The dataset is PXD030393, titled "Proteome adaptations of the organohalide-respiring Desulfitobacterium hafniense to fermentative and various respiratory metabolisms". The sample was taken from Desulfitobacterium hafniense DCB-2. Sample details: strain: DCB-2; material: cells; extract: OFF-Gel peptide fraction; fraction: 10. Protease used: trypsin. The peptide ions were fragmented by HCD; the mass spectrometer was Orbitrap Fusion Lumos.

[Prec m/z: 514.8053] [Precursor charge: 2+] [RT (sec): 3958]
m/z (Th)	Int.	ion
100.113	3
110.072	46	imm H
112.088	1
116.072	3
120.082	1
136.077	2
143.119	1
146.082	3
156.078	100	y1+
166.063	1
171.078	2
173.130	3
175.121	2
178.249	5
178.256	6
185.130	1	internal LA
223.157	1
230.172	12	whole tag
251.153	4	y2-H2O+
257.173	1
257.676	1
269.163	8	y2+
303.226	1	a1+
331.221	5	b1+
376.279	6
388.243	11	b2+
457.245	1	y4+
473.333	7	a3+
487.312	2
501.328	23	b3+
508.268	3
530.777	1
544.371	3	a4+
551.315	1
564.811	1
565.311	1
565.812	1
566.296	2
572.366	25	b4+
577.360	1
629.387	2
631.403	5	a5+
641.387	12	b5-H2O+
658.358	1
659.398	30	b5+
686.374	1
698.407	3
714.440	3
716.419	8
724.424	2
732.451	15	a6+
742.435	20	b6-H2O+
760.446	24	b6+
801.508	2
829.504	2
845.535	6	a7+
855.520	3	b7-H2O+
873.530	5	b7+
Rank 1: (+229.16)-TGLASTLH, very strong, 99%
Mods: a TMT 6/10/11-plex tag on the N-terminus
Calculated mass: 1027.5865 Da
Precursor mass error: +9.3 ppm
Share of listed intensity explained: 82%
Measured neutral mass: 1027.596 Da
Cleavage: one end was not made by the enzyme